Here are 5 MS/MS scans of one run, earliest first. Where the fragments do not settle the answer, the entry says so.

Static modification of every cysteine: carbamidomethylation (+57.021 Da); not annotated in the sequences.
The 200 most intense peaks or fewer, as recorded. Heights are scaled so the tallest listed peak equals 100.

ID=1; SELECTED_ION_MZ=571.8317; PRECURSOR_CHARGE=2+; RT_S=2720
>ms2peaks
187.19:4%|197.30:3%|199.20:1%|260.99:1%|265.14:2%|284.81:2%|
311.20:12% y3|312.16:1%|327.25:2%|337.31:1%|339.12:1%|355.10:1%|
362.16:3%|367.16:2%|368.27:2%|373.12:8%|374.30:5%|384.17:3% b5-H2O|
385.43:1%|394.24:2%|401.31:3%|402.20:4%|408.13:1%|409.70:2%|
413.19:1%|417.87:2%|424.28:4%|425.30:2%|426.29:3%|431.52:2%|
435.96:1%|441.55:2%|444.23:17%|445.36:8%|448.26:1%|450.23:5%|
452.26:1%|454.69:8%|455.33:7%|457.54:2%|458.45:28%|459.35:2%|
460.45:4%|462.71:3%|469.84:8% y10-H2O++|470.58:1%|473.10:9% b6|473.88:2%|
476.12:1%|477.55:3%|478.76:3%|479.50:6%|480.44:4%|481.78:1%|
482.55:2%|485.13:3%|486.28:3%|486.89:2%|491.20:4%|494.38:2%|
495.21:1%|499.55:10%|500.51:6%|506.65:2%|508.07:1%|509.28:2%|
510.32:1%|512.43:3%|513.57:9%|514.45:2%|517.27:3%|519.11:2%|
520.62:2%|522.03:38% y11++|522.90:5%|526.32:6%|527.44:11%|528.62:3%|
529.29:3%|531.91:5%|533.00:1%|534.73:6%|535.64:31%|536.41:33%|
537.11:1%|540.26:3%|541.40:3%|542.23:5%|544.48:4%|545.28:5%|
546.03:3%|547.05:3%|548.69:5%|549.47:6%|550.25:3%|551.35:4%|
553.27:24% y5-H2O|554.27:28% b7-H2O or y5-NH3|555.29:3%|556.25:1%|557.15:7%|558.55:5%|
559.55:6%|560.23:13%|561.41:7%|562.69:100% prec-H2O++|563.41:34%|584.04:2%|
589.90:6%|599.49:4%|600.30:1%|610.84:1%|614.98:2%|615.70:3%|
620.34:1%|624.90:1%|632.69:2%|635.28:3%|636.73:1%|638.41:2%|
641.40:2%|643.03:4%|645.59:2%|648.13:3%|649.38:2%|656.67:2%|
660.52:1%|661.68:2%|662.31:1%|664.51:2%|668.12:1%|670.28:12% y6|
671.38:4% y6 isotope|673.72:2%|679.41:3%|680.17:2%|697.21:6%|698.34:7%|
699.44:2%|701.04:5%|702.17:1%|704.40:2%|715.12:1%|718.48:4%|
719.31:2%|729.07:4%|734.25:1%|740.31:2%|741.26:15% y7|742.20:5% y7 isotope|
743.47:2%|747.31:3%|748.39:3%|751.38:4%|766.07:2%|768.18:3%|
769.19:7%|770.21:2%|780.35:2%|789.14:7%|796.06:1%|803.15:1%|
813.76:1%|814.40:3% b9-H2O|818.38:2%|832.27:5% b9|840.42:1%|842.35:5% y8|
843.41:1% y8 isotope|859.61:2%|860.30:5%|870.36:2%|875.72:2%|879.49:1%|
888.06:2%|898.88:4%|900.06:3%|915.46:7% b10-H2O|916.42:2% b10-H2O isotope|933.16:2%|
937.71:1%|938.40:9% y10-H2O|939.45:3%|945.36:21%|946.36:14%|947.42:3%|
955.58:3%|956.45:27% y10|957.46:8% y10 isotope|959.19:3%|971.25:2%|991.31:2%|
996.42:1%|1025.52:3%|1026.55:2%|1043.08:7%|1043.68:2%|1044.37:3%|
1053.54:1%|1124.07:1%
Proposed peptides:
  VSGGTAVFITGK[Label:13C(6)] [0.99]
Modified residues: a heavy SILAC label on K12
Error: +4.4 ppm
Source protein: von Willebrand factor A domain-containing protein 5A (Vwa5a, Q99KC8)
Protein's organism: Mus musculus
Residues the ladder does not order: V7-I9, T10-K12

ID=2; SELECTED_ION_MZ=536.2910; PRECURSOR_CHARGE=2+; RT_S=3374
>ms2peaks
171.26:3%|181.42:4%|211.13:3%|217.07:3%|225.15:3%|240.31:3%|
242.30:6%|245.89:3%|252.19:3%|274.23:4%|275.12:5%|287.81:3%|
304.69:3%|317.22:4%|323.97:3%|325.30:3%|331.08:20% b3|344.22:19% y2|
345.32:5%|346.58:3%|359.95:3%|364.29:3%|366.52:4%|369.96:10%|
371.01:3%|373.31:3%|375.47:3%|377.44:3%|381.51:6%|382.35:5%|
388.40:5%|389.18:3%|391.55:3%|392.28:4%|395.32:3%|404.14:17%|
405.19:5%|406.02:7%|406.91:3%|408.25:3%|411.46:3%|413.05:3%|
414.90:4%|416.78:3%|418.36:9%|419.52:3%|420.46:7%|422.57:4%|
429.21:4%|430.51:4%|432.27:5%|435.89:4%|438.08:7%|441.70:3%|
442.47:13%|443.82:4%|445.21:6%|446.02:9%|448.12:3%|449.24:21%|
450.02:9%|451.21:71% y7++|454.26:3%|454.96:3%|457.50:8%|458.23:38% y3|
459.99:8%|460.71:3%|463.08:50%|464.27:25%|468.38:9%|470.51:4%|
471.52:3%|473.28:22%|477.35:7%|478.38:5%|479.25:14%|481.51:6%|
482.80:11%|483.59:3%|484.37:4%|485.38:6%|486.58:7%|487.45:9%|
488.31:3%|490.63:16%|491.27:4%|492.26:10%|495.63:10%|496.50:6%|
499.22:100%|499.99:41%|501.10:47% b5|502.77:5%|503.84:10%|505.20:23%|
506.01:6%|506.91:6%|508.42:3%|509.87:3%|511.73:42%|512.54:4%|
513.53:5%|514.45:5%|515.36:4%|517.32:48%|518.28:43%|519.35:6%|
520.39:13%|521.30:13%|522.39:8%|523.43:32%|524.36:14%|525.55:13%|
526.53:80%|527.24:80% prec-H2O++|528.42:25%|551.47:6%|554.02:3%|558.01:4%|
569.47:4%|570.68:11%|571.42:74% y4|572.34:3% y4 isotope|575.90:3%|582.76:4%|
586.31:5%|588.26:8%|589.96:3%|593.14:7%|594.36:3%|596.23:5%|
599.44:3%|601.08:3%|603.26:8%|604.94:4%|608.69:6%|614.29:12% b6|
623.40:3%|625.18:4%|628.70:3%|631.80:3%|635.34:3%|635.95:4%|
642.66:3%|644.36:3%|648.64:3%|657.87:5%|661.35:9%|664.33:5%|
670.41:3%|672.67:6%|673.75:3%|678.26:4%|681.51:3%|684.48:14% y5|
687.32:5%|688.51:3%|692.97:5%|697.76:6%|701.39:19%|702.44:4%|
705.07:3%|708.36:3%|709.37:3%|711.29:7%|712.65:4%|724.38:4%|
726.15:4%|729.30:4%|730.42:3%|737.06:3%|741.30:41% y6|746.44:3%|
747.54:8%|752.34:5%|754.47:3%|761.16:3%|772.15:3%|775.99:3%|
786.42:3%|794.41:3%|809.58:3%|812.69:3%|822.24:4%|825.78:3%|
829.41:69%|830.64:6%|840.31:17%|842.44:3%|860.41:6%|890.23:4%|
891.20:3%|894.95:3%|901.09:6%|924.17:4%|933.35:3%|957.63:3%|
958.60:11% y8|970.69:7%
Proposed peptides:
  LGCGILNYR[Label:13C(6)] [0.99]
Modified residues: a heavy SILAC label on R9
Error: +3.4 ppm
Source protein: Presequence protease, mitochondrial (Pitrm1, Q8K411)
Protein's organism: Mus musculus
Residues the ladder does not order: Y8-R9

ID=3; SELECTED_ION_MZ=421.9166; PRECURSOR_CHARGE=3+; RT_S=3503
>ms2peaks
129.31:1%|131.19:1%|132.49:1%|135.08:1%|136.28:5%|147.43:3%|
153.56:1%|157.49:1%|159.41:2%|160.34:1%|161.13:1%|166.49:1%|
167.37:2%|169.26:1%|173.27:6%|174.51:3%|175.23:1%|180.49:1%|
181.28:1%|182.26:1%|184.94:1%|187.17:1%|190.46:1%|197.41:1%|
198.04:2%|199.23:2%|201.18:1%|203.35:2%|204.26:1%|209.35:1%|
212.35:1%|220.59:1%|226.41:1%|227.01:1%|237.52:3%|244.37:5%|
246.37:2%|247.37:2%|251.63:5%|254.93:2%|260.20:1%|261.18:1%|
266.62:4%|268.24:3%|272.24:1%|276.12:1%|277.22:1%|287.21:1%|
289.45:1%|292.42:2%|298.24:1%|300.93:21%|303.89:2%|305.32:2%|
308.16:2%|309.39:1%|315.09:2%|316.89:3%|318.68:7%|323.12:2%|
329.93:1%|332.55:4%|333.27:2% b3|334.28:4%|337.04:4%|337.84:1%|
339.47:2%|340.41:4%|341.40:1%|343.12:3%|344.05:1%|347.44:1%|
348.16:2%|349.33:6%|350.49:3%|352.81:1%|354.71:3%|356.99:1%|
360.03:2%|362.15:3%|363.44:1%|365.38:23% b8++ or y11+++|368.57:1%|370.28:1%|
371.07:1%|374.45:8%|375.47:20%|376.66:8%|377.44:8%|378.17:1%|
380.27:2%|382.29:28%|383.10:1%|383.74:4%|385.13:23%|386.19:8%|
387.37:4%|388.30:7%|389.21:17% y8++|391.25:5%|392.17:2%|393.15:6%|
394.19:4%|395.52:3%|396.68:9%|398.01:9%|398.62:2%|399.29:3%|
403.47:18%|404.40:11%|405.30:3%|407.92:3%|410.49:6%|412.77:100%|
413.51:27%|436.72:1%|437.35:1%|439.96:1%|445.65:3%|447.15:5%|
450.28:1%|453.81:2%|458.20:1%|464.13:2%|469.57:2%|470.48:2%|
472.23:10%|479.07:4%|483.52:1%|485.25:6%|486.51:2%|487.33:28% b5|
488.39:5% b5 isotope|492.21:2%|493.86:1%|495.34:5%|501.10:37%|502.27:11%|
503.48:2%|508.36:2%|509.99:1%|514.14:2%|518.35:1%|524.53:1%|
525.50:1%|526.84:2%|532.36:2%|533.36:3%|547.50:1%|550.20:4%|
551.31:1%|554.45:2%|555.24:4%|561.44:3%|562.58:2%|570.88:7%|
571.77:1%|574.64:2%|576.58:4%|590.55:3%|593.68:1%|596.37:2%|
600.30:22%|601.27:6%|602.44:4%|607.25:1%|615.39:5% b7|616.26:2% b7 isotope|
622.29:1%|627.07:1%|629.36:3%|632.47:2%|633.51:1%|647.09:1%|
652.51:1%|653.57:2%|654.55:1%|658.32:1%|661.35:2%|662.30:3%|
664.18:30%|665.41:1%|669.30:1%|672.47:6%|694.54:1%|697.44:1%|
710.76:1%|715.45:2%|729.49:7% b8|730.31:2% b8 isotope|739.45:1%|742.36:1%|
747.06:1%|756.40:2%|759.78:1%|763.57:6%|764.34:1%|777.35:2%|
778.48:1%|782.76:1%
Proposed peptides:
  GLR[Label:13C(6)]GPAGNPGLSR[Label:13C(6)] [0.40]
  KSDGIYIINLK [0.15]
Different peptides fit this precursor.

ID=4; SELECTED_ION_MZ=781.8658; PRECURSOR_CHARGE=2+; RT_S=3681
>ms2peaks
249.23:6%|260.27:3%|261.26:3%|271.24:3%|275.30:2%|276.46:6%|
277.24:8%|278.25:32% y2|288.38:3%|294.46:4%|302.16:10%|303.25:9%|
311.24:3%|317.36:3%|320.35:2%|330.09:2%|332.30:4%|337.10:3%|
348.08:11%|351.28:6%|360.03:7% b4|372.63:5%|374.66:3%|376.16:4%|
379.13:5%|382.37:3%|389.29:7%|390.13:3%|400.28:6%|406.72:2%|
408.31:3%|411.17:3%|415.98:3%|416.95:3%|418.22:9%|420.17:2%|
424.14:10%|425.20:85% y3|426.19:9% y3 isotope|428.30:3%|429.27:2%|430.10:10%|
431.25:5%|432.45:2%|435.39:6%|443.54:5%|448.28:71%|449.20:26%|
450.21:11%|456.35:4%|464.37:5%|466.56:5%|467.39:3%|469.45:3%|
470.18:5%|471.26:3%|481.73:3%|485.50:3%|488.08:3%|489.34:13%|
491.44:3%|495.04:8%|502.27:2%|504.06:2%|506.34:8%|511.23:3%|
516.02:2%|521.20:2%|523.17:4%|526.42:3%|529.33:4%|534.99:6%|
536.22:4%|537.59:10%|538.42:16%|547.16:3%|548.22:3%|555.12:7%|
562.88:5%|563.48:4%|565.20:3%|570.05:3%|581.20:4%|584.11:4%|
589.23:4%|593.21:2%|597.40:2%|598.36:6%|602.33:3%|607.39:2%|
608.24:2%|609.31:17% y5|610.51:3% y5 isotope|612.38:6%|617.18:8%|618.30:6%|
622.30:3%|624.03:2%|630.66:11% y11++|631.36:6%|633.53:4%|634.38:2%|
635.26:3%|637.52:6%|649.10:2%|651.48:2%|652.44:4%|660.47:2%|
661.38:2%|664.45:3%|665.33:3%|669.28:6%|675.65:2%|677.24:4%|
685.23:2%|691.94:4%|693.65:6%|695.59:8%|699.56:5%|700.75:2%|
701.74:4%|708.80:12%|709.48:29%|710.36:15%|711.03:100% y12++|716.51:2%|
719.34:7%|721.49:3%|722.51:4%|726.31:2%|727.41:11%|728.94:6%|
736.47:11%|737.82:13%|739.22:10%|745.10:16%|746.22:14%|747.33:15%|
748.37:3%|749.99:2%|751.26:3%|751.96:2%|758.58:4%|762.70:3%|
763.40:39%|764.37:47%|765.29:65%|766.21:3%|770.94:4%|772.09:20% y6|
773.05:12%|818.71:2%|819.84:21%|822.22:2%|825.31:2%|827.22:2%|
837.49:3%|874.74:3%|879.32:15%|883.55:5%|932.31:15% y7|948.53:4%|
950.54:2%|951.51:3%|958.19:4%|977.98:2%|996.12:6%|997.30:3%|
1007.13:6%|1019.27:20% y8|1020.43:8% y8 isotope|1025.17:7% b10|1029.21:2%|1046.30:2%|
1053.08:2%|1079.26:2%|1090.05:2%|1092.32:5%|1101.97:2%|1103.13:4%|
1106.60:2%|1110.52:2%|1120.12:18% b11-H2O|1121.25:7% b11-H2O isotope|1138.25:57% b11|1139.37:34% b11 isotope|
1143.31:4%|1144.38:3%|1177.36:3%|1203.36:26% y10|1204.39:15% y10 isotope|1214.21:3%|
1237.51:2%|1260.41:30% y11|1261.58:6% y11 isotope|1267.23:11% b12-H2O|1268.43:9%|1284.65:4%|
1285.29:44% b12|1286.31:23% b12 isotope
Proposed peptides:
  AACGPSSCYALFPR[Label:13C(6)] [0.99]
Modified residues: a heavy SILAC label on R14
Error: +3.7 ppm
Source protein: Endosialin (Cd248, Q91V98)
Protein's organism: Mus musculus
Residues the ladder does not order: P5-S6, P13-R14

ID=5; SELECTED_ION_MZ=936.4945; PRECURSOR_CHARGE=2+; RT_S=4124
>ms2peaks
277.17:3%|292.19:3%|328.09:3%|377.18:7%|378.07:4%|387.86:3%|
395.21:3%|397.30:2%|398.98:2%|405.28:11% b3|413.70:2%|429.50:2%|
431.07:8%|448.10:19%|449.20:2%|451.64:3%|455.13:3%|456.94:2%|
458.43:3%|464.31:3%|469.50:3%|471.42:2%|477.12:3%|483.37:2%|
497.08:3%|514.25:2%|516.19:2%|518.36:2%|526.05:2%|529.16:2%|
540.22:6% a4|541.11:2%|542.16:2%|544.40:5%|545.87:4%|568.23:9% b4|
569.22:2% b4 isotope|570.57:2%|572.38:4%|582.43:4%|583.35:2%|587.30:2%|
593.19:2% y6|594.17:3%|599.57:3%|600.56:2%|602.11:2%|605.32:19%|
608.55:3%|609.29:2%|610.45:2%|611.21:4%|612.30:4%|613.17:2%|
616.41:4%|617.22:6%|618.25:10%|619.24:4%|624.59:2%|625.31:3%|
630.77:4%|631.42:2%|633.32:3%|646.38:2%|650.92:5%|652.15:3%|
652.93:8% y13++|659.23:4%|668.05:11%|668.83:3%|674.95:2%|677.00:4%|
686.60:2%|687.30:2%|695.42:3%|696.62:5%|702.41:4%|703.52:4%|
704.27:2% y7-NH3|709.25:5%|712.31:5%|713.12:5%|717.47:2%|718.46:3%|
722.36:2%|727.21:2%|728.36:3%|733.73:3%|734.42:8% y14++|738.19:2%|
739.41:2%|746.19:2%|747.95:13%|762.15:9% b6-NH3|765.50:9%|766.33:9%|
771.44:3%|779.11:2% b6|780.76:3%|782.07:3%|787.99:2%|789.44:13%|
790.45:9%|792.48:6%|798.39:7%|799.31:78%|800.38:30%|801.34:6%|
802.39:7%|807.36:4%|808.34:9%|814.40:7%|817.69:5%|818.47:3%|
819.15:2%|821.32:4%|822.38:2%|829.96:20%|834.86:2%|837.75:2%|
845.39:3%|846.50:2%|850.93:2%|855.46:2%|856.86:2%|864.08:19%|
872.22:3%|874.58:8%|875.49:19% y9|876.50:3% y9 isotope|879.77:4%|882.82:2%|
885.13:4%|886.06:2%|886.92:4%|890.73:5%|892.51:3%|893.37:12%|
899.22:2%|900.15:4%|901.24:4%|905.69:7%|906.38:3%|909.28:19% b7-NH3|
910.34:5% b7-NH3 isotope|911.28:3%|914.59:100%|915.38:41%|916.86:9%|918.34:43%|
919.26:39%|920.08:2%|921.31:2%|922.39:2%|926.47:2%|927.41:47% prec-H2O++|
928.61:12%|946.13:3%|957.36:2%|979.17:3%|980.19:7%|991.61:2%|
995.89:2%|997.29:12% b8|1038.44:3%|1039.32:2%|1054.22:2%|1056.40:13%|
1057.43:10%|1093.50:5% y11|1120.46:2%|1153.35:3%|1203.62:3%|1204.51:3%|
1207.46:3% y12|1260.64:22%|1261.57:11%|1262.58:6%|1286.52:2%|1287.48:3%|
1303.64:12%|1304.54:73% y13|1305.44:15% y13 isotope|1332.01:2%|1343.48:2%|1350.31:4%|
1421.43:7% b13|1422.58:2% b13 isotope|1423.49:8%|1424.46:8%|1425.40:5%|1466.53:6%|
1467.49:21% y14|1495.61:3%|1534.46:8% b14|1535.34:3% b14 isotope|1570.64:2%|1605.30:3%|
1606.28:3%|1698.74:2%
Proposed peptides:
  LYQYPNFAGPQAALANK[Label:13C(6)] [0.99]
Modified residues: a heavy SILAC label on K17
Error: +3.8 ppm
Source protein: Eukaryotic translation initiation factor 2A (Eif2a, Q8BJW6)
Protein's organism: Mus musculus
Residues the ladder does not order: L1-Q3, F7-A8, G9-Q11, A15-K17

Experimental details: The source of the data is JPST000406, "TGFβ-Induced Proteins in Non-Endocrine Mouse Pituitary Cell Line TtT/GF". Derived from Mus musculus. The protease used was trypsin. Analysis was carried out on LTQ Orbitrap. Expect fragment mass errors of up to 0.5 m/z.